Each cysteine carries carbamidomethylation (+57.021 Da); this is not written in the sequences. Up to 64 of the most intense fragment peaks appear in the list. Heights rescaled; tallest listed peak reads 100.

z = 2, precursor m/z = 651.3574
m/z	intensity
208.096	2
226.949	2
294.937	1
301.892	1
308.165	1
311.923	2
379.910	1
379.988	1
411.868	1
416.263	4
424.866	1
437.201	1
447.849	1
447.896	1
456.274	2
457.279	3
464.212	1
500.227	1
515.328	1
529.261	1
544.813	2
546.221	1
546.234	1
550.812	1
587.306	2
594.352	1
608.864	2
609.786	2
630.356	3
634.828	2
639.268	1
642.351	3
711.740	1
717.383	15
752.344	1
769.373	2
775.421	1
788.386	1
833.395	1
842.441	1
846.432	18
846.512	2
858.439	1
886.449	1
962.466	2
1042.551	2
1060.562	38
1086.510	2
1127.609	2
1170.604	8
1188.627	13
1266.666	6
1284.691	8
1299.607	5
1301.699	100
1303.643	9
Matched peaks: y3 at 416.263; b3 at 456.274; y4 at 515.328; y5 at 630.356; parent-H2O^2 at 642.351; y6 at 717.383; b6-H2O at 769.373; y7 at 846.432; b7 at 886.449; y8-H2O at 1042.551; y8 at 1060.562; b9 at 1127.609; y9-H2O at 1170.604; y9 at 1188.627; parent at 1301.699
First choice: LQK[hydroxyisobutyryl]ESDVLQR
How sure: 0.90
PTMs: hydroxyisobutyrylation on K3
Chemical formula: C55H96N16O20
Monoisotopic mass: 1300.6987 Da
Intensity explained: 72%
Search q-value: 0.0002
From protein: Peripheral plasma membrane protein CASK (Cask, O70589)
Organism: Mus musculus
Measured neutral mass: 1300.700 Da

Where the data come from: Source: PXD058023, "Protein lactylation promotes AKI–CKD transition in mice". The sample was taken from Mus musculus. The study asks whether protein lactylation drives the transition from acute kidney injury to chronic kidney disease in mice. Severe and moderate ischemic AKI models (35 or 25 min bilateral renal ischemia) were compared, and the lactylome of kidney tissue was profiled over time after injury. Experimental condition: material: kidney. The digesting enzyme was trypsin. These spectra were measured on timsTOF Pro. Multiply charged fragments may be listed at their singly charged m/z, since the data were charge-deconvoluted.